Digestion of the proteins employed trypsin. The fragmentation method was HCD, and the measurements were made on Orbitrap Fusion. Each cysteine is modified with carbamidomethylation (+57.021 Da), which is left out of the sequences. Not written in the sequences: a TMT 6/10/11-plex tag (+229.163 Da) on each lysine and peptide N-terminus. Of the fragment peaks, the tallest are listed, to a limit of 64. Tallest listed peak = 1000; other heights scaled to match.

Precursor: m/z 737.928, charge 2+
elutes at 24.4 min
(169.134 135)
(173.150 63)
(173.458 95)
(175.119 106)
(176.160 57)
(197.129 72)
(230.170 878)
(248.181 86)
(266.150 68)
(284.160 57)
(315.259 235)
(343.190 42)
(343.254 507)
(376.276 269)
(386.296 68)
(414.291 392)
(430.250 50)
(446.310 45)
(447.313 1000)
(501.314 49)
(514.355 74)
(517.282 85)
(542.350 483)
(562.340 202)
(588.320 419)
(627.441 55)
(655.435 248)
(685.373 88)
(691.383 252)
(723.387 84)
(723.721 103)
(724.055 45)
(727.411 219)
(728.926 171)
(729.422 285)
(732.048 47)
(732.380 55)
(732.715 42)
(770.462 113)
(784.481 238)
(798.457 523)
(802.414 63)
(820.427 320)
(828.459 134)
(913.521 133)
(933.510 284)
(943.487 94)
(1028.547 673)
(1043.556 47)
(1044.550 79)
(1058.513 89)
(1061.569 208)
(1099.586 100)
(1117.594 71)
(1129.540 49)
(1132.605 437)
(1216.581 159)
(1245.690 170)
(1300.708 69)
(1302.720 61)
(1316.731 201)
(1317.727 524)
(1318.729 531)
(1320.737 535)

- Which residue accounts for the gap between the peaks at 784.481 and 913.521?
  The step is 129.040; glutamate (E) has residue mass 129.043 and matches it.

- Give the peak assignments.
  y1 +K 376.276 | y2 +A 447.313 | y3 +N[+0.9840] 562.340 | y4 +E 691.383 | y5 +E 820.427 | y6 +L 933.510 | y7 +Q 1061.569 | y8 +A 1132.605 | b1 +L 343.254 | b2 +A 414.291 | b3 +Q 542.350 | b4 +L 655.435 | b5 +E 784.481 | b6 +E 913.521 | b7 +N[+0.9840] 1028.547 | b8 +A 1099.586 | y5-H2O 802.414 | y7-H2O 1043.556 | y7-NH3 1044.550 | a1 315.259 | a2 386.296 | a3 514.355 | a4 627.441 | prec-H2O++ 728.926 | prec-NH3++ 729.422 | tag ion 230.170

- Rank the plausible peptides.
  LAQLEEN[+0.9840]AK, very strong, 99%